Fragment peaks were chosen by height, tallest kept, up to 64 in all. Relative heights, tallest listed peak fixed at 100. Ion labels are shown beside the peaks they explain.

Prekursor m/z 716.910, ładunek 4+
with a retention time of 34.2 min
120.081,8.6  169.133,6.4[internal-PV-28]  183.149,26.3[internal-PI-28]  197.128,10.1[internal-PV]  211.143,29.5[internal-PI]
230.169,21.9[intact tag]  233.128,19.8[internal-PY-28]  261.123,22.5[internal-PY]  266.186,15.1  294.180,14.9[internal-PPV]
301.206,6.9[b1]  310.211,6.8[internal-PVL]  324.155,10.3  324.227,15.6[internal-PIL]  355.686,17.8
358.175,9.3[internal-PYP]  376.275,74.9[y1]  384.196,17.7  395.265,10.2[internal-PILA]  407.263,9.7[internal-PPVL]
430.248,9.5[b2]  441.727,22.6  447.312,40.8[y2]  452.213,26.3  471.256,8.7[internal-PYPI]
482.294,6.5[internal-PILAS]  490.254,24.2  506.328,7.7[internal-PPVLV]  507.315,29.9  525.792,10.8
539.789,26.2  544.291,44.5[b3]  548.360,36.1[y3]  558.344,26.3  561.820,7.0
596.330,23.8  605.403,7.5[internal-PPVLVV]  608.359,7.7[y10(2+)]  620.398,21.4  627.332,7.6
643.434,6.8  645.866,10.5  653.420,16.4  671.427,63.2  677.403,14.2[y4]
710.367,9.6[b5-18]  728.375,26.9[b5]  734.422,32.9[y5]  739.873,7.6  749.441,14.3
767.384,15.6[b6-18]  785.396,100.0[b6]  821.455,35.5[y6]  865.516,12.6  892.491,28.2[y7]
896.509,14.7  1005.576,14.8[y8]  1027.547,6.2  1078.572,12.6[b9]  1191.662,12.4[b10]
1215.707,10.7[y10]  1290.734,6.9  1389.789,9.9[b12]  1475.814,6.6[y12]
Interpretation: [TMT6plex]-AENPSGPPVLVVPYPILASGETAK[TMT6plex]
How sure: near certain
Also possible: -
Mods: a TMT 6/10/11-plex tag on the N-terminus and a TMT 6/10/11-plex tag on K24; Molecular formula: C126[13C]8H216N28[15N]2O38; Theoretical neutral mass: 2863.6101 Da; Bonds covered: 17 of 23; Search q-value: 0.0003; Organism: Gallus gallus; Neutral mass: 2863.611 Da; Stretches of unproven order: P4-S5, P7-V9, P13-Y14, P15-I16
Apparently also in the isolation window: [TMT6plex]-AVASLPPEQMFELMK[TMT6plex] (3+), giving 507.315: y2 | 558.344: b4 | 620.398: y3 | 671.427: b5 | 749.441: y4 | 896.509: y5 | 1027.547: y6

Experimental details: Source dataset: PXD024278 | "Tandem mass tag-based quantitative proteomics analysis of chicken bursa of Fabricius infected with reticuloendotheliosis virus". This sample is of Gallus gallus origin. Experimental condition: strain: specific-pathogen-free chicken; material: bursa of Fabricius; fraction: 5. Digest: trypsin. The fragmentation method was HCD, and the measurements were made on Q Exactive Plus.